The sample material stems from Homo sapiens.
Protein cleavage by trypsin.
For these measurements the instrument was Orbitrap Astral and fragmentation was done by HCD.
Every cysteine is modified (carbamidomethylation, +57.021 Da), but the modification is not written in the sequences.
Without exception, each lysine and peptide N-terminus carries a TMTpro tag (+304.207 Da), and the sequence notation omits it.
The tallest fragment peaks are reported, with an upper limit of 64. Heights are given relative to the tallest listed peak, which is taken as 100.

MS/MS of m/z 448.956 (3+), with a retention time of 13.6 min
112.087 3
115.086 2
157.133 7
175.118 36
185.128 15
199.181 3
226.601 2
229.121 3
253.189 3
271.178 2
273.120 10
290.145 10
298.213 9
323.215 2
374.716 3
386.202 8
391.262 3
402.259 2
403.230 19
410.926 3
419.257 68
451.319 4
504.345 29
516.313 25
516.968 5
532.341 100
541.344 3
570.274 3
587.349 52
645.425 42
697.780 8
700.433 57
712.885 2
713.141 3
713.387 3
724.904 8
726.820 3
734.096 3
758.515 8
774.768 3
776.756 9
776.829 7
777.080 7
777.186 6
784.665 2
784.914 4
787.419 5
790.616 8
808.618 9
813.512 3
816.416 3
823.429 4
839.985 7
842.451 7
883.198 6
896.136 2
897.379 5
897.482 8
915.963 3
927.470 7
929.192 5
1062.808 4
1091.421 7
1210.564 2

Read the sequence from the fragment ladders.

The precursor is at m/z 448.956, its charge is 3+, and its neutral mass is 1343.846 Da.

y series, read from the C-terminus, beginning at water plus a proton (19.018):
y1 175.118: +156.100 = R
y2 290.145: +115.027 = D
y3 403.230: +113.085 = L/I
y4 516.313: +113.083 = L/I
y5 587.349: +71.036 = A
y6 700.433: +113.084 = L/I
y7 813.512: +113.079 = L/I
What is left from the last y ion to MH+: 531.34 = tentatively A + R, or L/I + N, or Q + V, after taking off the terminal +304.21, order unknown

In the b series, reading runs from the N-terminus and begins at a proton (1.007):
b1 419.257: +418.250 = N with the terminal +304.21
b2 532.341: +113.084 = L/I
b3 645.425: +113.084 = L/I
b4 758.515: +113.090 = L/I

The peptide NIIIALIDR is the match, with a theoretical mass of 1343.846 Da. Caveat: nothing in these steps tells L from I.

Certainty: almost certain
Peak identities: {"imm(R-NH3)": 112.087, "internal IA-CO": 157.133, "y1": 175.118, "internal IA": 185.128, "y2-NH3": 273.120, "y2": 290.145, "internal IIA": 298.213, "y3-NH3": 386.202, "a1": 391.262, "y3": 403.230, "b1": 419.257, "a2": 504.345, "y4": 516.313, "b2": 532.341, "y5": 587.349, "b3": 645.425, "y6": 700.433, "b4": 758.515, "y7": 813.512}